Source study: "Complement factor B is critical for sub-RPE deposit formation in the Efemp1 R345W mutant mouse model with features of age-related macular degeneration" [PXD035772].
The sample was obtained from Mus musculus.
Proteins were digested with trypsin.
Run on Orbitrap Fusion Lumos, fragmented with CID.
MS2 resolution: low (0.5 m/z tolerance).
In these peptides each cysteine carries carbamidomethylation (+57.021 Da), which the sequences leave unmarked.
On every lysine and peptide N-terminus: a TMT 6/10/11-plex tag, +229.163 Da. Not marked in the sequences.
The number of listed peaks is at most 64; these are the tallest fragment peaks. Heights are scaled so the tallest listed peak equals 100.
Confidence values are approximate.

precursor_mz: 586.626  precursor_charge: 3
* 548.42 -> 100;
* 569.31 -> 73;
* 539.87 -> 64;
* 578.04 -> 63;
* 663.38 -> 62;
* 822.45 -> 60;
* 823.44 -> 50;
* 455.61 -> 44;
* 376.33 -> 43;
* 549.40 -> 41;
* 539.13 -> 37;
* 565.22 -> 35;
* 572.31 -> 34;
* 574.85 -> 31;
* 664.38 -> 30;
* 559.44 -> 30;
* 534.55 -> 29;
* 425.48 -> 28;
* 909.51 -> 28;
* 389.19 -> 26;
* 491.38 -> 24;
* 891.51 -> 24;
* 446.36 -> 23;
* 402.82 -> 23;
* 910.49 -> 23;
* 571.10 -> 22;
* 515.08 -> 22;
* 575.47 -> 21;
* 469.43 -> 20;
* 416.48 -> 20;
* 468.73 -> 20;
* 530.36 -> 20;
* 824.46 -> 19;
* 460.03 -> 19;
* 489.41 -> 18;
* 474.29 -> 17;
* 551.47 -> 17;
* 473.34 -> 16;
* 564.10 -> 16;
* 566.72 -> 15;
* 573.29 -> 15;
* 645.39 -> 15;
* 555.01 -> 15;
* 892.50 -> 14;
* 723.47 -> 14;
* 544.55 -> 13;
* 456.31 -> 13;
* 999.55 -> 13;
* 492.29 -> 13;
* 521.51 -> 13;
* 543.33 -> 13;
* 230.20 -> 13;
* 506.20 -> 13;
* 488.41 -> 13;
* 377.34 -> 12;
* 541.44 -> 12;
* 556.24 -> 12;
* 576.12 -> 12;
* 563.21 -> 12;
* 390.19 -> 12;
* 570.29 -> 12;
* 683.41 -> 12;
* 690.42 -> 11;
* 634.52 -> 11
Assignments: 376.33 (y(1)), 491.38 (y(2)), 548.42 (y(3)), 663.38 (y(4)), 425.48 (y(5)^2+), 468.73 (y(6)^2+), 723.47 (b(4)), 822.45 (b(5)), 909.51 (b(6)), 455.61 (b(6)^2+), 634.52 (b(9)^2+), 473.34 (y(2)-18), 474.29 (y(2)-17), 530.36 (y(3)-18), 645.39 (y(4)-18), 891.51 (b(6)-18), 377.34 (y(1) isotope), 549.40 (y(3) isotope), 664.38 (y(4) isotope), 892.50 (b(6)-18 isotope)
Sequence: CMTTVSWDGDK [high]
Mods: only the fixed ones | Chemical formula: C69[13C]8H122N16[15N]2O24S2 | Cleavages seen: 7 of 10 | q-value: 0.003